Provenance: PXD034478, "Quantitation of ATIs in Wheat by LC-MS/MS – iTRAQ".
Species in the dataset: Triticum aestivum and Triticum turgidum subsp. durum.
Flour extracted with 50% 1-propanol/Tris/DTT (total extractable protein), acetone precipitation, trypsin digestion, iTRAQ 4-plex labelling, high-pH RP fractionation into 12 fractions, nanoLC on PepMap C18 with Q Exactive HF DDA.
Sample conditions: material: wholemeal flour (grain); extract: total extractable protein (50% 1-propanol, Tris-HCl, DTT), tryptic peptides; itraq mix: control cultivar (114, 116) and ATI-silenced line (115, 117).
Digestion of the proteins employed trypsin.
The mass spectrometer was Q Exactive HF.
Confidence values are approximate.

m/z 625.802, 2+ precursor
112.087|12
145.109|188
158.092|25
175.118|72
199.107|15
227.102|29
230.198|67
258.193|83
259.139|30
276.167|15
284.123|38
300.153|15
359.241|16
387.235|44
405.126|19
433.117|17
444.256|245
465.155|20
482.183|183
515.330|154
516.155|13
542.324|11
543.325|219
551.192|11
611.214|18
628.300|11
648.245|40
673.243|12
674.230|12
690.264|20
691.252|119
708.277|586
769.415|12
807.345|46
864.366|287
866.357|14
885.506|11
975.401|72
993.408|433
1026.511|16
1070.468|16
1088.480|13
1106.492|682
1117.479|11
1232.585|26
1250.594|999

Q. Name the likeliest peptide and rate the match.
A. [+144.1021]-LEGVPEGC[+45.9877]TR (prob. 99%)

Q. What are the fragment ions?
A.
- 112.087: Imm-R-NH3
- 145.109: intact tag
- 158.092: y1-NH3
- 175.118: y1
- 199.107: PE-CO internal
- 227.102: PE internal
- 230.198: a1
- 258.193: b1
- 259.139: y2-NH3
- 276.167: y2
- 284.123: PEG internal
- 359.241: a2
- 387.235: b2
- 433.117: PEGC[+45.9877] internal
- 444.256: b3
- 465.155: y4-NH3
- 482.183: y4
- 515.330: a4
- 543.325: b4
- 690.264: y6-H2O
- 691.252: y6-NH3
- 708.277: y6
- 769.415: b6
- 807.345: y7
- 864.366: y8
- 975.401: y9-H2O
- 993.408: y9
- 1250.594: parent